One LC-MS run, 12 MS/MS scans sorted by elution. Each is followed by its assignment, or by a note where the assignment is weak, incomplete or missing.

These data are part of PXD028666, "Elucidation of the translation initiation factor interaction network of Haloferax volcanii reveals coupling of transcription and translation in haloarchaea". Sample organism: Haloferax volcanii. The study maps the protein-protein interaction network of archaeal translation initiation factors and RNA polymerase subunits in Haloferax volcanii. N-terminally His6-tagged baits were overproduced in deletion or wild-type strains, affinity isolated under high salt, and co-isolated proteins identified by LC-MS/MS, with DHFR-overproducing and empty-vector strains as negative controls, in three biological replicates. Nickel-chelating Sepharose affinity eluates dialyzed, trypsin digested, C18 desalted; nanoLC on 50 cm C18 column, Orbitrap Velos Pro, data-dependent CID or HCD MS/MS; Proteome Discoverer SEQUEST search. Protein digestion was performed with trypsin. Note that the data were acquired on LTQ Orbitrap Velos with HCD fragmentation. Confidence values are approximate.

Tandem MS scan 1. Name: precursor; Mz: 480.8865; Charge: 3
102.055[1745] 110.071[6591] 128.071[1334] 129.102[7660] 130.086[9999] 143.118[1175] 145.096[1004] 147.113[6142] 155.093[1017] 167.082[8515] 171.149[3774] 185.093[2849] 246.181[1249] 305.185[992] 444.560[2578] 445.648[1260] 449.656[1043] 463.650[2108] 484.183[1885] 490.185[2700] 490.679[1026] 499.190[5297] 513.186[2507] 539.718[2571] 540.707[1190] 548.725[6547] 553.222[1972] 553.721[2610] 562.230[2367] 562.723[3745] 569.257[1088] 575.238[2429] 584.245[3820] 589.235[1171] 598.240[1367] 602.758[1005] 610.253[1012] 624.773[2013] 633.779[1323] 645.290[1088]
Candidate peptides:
1) EMQTHSSSVVAVK with a calcium ion in place of two protons (+37.947 Da) (unlocalised) [40%]
Peaks accounted for:
102.055[1745][?] 110.071[6591][immonium H] 128.071[1334][?] 129.102[7660][y1-H2O] 130.086[9999][y1-NH3] 143.118[1175][?] 145.096[1004][?] 147.113[6142][y1] 155.093[1017][?] 167.082[8515][?] 171.149[3774][?] 185.093[2849][?] 246.181[1249][y2] 305.185[992][?] 444.560[2578][?] 445.648[1260][?] 449.656[1043][?] 463.650[2108][b8^2] 484.183[1885][?] 490.185[2700][?] 490.679[1026][?] 499.190[5297][?] 513.186[2507][b9^2] 539.718[2571][?] 540.707[1190][?] 548.725[6547][?] 553.222[1972][?] 553.721[2610][b10-H2O^2] 562.230[2367][?] 562.723[3745][b10^2] 569.257[1088][?] 575.238[2429][?] 584.245[3820][?] 589.235[1171][b11-H2O^2] 598.240[1367][b11^2] 602.758[1005][?] 610.253[1012][?] 624.773[2013][?] 633.779[1323][?] 645.290[1088][?]

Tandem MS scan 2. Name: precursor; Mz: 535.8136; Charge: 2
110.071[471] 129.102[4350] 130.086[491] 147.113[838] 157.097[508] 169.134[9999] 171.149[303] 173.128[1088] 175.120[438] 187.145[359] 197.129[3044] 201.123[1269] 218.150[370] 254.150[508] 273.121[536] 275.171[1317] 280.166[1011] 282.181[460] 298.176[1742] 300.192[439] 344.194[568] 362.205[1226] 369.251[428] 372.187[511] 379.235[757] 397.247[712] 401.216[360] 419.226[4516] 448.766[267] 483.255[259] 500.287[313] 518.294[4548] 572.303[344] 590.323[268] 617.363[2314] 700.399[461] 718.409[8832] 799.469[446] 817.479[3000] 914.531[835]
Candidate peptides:
1) GVPVTVVGSGAK [99%]
Peaks accounted for:
110.071[471][?] 129.102[4350][a2] 130.086[491][y1-NH3] 147.113[838][y1] 157.097[508][b2] 169.134[9999][internal VP-CO] 171.149[303][?] 173.128[1088][?] 175.120[438][?] 187.145[359][?] 197.129[3044][internal VP] 201.123[1269][y2-NH3] 218.150[370][y2] 254.150[508][b3] 273.121[536][internal GSGA] 275.171[1317][y3] 280.166[1011][internal PVT-H2O] 282.181[460][internal VTV-H2O] 298.176[1742][internal PVT] 300.192[439][internal VTV] 344.194[568][y4-H2O] 362.205[1226][y4] 369.251[428][?] 372.187[511][?] 379.235[757][?] 397.247[712][internal VPVT] 401.216[360][y5-H2O] 419.226[4516][y5] 448.766[267][y10-H2O^2] 483.255[259][?] 500.287[313][y6-H2O] 518.294[4548][y6] 572.303[344][?] 590.323[268][?] 617.363[2314][y7] 700.399[461][y8-H2O] 718.409[8832][y8] 799.469[446][y9-H2O] 817.479[3000][y9] 914.531[835][y10]

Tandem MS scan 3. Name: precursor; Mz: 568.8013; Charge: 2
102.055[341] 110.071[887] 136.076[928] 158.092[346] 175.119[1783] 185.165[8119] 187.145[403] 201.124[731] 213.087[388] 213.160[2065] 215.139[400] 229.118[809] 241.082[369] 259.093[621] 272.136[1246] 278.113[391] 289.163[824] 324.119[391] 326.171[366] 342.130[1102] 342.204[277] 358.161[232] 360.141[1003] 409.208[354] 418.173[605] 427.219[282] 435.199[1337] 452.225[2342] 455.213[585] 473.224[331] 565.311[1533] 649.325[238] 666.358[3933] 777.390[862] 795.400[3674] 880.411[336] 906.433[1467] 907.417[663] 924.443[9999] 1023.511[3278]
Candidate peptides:
1) IVEETLYNR [99%]
Peaks accounted for:
102.055[341][immonium E] 110.071[887][?] 136.076[928][immonium Y] 158.092[346][y1-NH3] 175.119[1783][y1] 185.165[8119][a2] 187.145[403][internal TL-CO] 201.124[731][internal VE-CO] 213.087[388][?] 213.160[2065][b2] 215.139[400][internal TL] 229.118[809][internal VE] 241.082[369][internal EE-H2O] 259.093[621][internal EE] 272.136[1246][y2-NH3] 278.113[391][internal YN] 289.163[824][y2] 324.119[391][?] 326.171[366][?] 342.130[1102][internal EET-H2O] 342.204[277][b3] 358.161[232][internal VEE] 360.141[1003][internal EET] 409.208[354][?] 418.173[605][?] 427.219[282][?] 435.199[1337][y3-NH3] 452.225[2342][y3] 455.213[585][?] 473.224[331][internal EETL] 565.311[1533][y4] 649.325[238][y5-NH3] 666.358[3933][y5] 777.390[862][y6-H2O] 795.400[3674][y6] 880.411[336][?] 906.433[1467][y7-H2O] 907.417[663][y7-NH3] 924.443[9999][y7] 1023.511[3278][y8]

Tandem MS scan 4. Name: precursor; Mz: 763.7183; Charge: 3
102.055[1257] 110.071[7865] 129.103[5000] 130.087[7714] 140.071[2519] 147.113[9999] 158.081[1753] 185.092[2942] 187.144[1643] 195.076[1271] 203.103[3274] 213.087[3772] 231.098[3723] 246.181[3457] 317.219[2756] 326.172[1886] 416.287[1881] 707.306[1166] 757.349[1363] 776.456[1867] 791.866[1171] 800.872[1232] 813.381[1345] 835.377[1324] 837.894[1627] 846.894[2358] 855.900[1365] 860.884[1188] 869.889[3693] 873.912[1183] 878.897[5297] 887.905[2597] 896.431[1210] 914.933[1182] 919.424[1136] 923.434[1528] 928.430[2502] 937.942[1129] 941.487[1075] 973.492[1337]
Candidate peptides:
1) ETIEEIREM[+15.9949]QTHSSSVVAVK [85%]
Peaks accounted for:
102.055[1257][a1] 110.071[7865][immonium H] 129.103[5000][y1-H2O] 130.087[7714][y1-NH3] 140.071[2519][?] 147.113[9999][y1] 158.081[1753][?] 185.092[2942][?] 187.144[1643][?] 195.076[1271][?] 203.103[3274][a2] 213.087[3772][b2-H2O] 231.098[3723][b2] 246.181[3457][y2] 317.219[2756][y3] 326.172[1886][b3-H2O] 416.287[1881][y4] 707.306[1166][?] 757.349[1363][b12^2] 776.456[1867][y8] 791.866[1171][b13-H2O^2] 800.872[1232][b13^2] 813.381[1345][?] 835.377[1324][b14-H2O^2] 837.894[1627][?] 846.894[2358][?] 855.900[1365][?] 860.884[1188][?] 869.889[3693][?] 873.912[1183][?] 878.897[5297][b15-H2O^2] 887.905[2597][b15^2] 896.431[1210][?] 914.933[1182][?] 919.424[1136][?] 923.434[1528][?] 928.430[2502][b16-H2O^2] 937.942[1129][?] 941.487[1075][y17-CH4SO^2] 973.492[1337][y17^2]

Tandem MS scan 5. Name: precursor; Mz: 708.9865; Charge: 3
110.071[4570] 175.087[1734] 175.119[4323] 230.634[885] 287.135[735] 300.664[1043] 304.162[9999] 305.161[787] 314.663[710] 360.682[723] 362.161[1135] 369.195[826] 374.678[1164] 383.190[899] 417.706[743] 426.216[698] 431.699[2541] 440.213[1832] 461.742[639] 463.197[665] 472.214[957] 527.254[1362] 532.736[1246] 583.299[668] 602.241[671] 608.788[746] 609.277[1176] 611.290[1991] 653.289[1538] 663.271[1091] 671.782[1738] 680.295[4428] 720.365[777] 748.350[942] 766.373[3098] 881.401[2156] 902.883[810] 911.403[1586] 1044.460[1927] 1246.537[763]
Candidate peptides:
1) RRGEEHNW[+15.9949]YDLSFDER [90%]
Peaks accounted for:
110.071[4570][immonium H] 175.087[1734][?] 175.119[4323][y1] 230.634[885][?] 287.135[735][y2-NH3] 300.664[1043][?] 304.162[9999][y2] 305.161[787][?] 314.663[710][b5^2] 360.682[723][?] 362.161[1135][?] 369.195[826][?] 374.678[1164][b6-NH3^2] 383.190[899][b6^2] 417.706[743][?] 426.216[698][?] 431.699[2541][b7-NH3^2] 440.213[1832][b7^2] 461.742[639][?] 463.197[665][?] 472.214[957][internal RGEE] 527.254[1362][?] 532.736[1246][b8-NH3^2] 583.299[668][?] 602.241[671][?] 608.788[746][?] 609.277[1176][?] 611.290[1991][b5-NH3] 653.289[1538][y5] 663.271[1091][?] 671.782[1738][b10-NH3^2] 680.295[4428][b10^2] 720.365[777][?] 748.350[942][b6-NH3] 766.373[3098][y6] 881.401[2156][y7] 902.883[810][b14-NH3^2] 911.403[1586][b14^2] 1044.460[1927][y8] 1246.537[763][y9]

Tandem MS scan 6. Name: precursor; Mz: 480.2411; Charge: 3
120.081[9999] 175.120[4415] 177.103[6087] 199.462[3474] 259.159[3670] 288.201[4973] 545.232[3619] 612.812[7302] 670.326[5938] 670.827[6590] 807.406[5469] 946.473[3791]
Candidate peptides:
1) VDGGFRFENEIR [90%]
Peaks accounted for:
120.081[9999][immonium F] 175.120[4415][y1] 177.103[6087][?] 199.462[3474][?] 259.159[3670][?] 288.201[4973][y2] 545.232[3619][?] 612.812[7302][y10^2] 670.326[5938][y11^2] 670.827[6590][y11^2 13C] 807.406[5469][y6] 946.473[3791][y7-NH3]

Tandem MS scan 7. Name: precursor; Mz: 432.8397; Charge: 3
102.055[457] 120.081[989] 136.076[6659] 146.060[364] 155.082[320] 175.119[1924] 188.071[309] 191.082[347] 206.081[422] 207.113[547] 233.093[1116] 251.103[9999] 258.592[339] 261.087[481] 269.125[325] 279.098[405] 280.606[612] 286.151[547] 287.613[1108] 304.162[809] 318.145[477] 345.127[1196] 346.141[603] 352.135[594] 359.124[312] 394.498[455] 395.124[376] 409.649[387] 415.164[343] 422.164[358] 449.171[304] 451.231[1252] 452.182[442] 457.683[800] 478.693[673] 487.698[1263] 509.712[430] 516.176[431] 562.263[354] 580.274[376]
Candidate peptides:
1) DYATVEEFER + a calcium ion in place of two protons (+37.947 Da) (site open) [90%]
Peaks accounted for:
102.055[457][immonium E] 120.081[989][immonium F] 136.076[6659][immonium Y] 146.060[364][?] 155.082[320][?] 175.119[1924][y1] 188.071[309][?] 191.082[347][?] 206.081[422][?] 207.113[547][?] 233.093[1116][?] 251.103[9999][a2] 258.592[339][?] 261.087[481][b2-H2O] 269.125[325][?] 279.098[405][b2] 280.606[612][?] 286.151[547][y2-H2O] 287.613[1108][?] 304.162[809][y2] 318.145[477][?] 345.127[1196][?] 346.141[603][?] 352.135[594][?] 359.124[312][?] 394.498[455][y9^3] 395.124[376][?] 409.649[387][?] 415.164[343][?] 422.164[358][?] 449.171[304][?] 451.231[1252][y3] 452.182[442][?] 457.683[800][?] 478.693[673][?] 487.698[1263][?] 509.712[430][y8^2] 516.176[431][?] 562.263[354][y4-H2O] 580.274[376][y4]

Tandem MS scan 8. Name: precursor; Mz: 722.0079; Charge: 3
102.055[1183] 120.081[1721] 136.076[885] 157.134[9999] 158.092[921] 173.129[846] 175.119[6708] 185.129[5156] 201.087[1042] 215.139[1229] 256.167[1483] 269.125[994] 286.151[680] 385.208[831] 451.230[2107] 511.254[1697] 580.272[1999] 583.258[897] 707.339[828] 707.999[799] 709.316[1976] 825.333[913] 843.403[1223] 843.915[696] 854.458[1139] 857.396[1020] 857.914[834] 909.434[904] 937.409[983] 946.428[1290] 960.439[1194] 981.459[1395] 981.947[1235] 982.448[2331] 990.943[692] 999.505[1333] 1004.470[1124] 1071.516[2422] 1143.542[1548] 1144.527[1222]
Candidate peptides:
1) ALAELTERDYATVEEFER and a sodium ion in place of a proton (+21.982 Da), position not fixed by the fragments [90%]
Peaks accounted for:
102.055[1183][immonium E] 120.081[1721][immonium F] 136.076[885][immonium Y] 157.134[9999][a2] 158.092[921][y1-NH3] 173.129[846][?] 175.119[6708][y1] 185.129[5156][b2] 201.087[1042][internal AE] 215.139[1229][internal LT] 256.167[1483][b3] 269.125[994][?] 286.151[680][y2-H2O] 385.208[831][b4] 451.230[2107][y3] 511.254[1697][b9^2] 580.272[1999][y4] 583.258[897][?] 707.339[828][?] 707.999[799][?] 709.316[1976][y5] 825.333[913][?] 843.403[1223][?] 843.915[696][?] 854.458[1139][?] 857.396[1020][b15^2] 857.914[834][?] 909.434[904][y7] 937.409[983][?] 946.428[1290][y15-NH3^2] 960.439[1194][?] 981.459[1395][y16-H2O^2] 981.947[1235][y16-NH3^2] 982.448[2331][y16-NH3^2 13C] 990.943[692][?] 999.505[1333][?] 1004.470[1124][b9-NH3] 1071.516[2422][?] 1143.542[1548][y9] 1144.527[1222][?]

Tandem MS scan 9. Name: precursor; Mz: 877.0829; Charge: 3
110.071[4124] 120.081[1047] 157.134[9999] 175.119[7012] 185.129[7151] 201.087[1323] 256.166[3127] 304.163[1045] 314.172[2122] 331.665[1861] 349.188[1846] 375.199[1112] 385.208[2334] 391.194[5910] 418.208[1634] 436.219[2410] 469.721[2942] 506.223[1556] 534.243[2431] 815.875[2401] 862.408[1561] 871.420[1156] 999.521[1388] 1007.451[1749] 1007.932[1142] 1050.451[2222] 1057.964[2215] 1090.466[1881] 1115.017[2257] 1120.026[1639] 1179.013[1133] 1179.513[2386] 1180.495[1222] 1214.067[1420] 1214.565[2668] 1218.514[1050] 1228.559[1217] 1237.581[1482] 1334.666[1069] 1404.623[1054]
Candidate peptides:
1) ALAELTERDYATVEEFERDSER [75%]
Peaks accounted for:
110.071[4124][?] 120.081[1047][immonium F] 157.134[9999][a2] 175.119[7012][y1] 185.129[7151][b2] 201.087[1323][internal AE] 256.166[3127][b3] 304.163[1045][y2] 314.172[2122][internal LAE] 331.665[1861][y5^2] 349.188[1846][?] 375.199[1112][?] 385.208[2334][b4] 391.194[5910][y3] 418.208[1634][?] 436.219[2410][?] 469.721[2942][y7^2] 506.223[1556][y4] 534.243[2431][y8^2] 815.875[2401][y13^2] 862.408[1561][?] 871.420[1156][precursor-NH3^3] 999.521[1388][b9] 1007.451[1749][y16-NH3^2] 1007.932[1142][?] 1050.451[2222][y8-NH3] 1057.964[2215][y17-NH3^2] 1090.466[1881][?] 1115.017[2257][?] 1120.026[1639][b19^2] 1179.013[1133][?] 1179.513[2386][?] 1180.495[1222][?] 1214.067[1420][y20-H2O^2] 1214.565[2668][y20-NH3^2] 1218.514[1050][?] 1228.559[1217][?] 1237.581[1482][?] 1334.666[1069][b12] 1404.623[1054][?]

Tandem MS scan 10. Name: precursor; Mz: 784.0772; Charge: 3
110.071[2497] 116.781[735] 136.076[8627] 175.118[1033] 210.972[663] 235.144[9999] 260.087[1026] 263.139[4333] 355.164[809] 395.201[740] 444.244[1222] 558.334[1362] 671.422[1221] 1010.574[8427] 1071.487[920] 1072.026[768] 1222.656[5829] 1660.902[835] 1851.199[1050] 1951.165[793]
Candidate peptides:
1) VYVN[+0.9840]GSLVGTHPDPNQLAAQIR [90%]
Peaks accounted for:
110.071[2497][immonium H] 116.781[735][?] 136.076[8627][immonium Y] 175.118[1033][y1] 210.972[663][?] 235.144[9999][a2] 260.087[1026][internal N[+0.9840]GS] 263.139[4333][b2] 355.164[809][?] 395.201[740][?] 444.244[1222][?] 558.334[1362][y5] 671.422[1221][y6] 1010.574[8427][y9] 1071.487[920][?] 1072.026[768][?] 1222.656[5829][y11] 1660.902[835][?] 1851.199[1050][?] 1951.165[793][?]

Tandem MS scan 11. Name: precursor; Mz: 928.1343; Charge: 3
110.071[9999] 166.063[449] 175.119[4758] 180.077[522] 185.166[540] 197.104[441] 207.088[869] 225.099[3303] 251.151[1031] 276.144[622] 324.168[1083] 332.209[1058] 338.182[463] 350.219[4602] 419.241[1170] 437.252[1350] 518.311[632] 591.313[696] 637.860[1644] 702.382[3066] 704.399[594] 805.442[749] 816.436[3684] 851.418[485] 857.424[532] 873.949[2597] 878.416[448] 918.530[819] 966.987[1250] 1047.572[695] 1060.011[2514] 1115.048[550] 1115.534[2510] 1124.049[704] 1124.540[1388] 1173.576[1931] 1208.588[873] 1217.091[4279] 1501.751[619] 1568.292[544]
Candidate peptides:
1) VLHSVQGEADDLDEARELTLSTIDR [99%]
Peaks accounted for:
110.071[9999][immonium H] 166.063[449][?] 175.119[4758][y1] 180.077[522][?] 185.166[540][a2] 197.104[441][internal HS-CO] 207.088[869][internal HS-H2O] 225.099[3303][internal HS] 251.151[1031][internal LH] 276.144[622][?] 324.168[1083][internal HSV] 332.209[1058][b3-H2O] 338.182[463][internal LHS] 350.219[4602][b3] 419.241[1170][b4-H2O] 437.252[1350][b4] 518.311[632][b5-H2O] 591.313[696][y5] 637.860[1644][y11^2] 702.382[3066][y12^2] 704.399[594][y6] 805.442[749][y7] 816.436[3684][y14^2] 851.418[485][?] 857.424[532][y23^3] 873.949[2597][y15^2] 878.416[448][?] 918.530[819][y8] 966.987[1250][y17^2] 1047.572[695][y9] 1060.011[2514][y19^2] 1115.048[550][y20-H2O^2] 1115.534[2510][y20-NH3^2] 1124.049[704][y20^2] 1124.540[1388][?] 1173.576[1931][y21^2] 1208.588[873][y22-NH3^2] 1217.091[4279][y22^2] 1501.751[619][y13-NH3] 1568.292[544][?]

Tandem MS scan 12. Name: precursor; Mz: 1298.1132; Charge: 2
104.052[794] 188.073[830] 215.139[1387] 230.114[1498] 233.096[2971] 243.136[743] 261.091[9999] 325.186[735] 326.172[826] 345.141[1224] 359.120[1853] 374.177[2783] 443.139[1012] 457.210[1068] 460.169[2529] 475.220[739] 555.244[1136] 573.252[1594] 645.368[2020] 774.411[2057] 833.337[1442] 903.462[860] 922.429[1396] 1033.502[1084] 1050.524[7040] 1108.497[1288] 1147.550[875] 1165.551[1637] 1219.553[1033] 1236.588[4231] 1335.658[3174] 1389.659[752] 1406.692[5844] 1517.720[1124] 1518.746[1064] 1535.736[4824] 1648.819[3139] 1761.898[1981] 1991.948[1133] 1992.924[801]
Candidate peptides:
1) MELTQDDLLEAVADFEERDNLK selected as M+1 [98%]
Peaks accounted for:
104.052[794][immonium M] 188.073[830][?] 215.139[1387][internal LT] 230.114[1498][internal TQ] 233.096[2971][a2] 243.136[743][internal EL] 261.091[9999][b2] 325.186[735][?] 326.172[826][?] 345.141[1224][internal TQD] 359.120[1853][internal QDD] 374.177[2783][b3] 443.139[1012][?] 457.210[1068][b4-H2O] 460.169[2529][internal TQDD] 475.220[739][b4] 555.244[1136][?] 573.252[1594][?] 645.368[2020][y5] 774.411[2057][y6] 833.337[1442][b7] 903.462[860][y7] 922.429[1396][?] 1033.502[1084][y8-NH3] 1050.524[7040][y8] 1108.497[1288][?] 1147.550[875][y9-H2O] 1165.551[1637][y9] 1219.553[1033][y10-NH3] 1236.588[4231][y10] 1335.658[3174][y11] 1389.659[752][y12-NH3] 1406.692[5844][y12] 1517.720[1124][y13-H2O] 1518.746[1064][?] 1535.736[4824][y13] 1648.819[3139][y14] 1761.898[1981][y15] 1991.948[1133][y17] 1992.924[801][?]